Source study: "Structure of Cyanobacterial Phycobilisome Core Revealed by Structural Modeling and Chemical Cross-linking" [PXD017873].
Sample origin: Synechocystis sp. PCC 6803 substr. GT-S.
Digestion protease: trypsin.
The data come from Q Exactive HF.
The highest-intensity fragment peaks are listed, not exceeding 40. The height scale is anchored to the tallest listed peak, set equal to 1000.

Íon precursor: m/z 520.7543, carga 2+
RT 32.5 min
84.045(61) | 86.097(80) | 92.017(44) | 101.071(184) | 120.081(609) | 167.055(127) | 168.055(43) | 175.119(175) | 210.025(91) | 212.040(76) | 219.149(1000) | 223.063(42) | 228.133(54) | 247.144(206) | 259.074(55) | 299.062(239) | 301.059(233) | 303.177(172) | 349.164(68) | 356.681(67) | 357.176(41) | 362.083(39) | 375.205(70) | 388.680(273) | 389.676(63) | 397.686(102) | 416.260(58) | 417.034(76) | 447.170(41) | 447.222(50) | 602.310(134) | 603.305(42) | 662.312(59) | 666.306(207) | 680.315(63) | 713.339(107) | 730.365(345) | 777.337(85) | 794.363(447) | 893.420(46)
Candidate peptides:
1) FVQM[Oxidation]CIQR - 99%
Chemical formula: C44H73N13O12S2
Monoisotopic mass: 1039.4943 Da
Share of listed intensity explained: 68%
Cleavages seen: 6 of 7
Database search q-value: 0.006
Observed mass: 1039.494 Da
Residues the ladder does not order: M4-C5
Annotation:
mz,ion
175.119,y1
303.177,y2
416.260,y3
666.306,y5
794.363,y6
397.686,y6 2+
447.222,y7 2+
247.144,b2
375.205,b3
602.310,y5-CH4SO
730.365,y6-CH4SO
777.337,y6-NH3
219.149,a2
228.133,VQ internal
84.045,Imm-Q-NH3
86.097,Imm-L/I
101.071,Imm-Q
120.081,Imm-F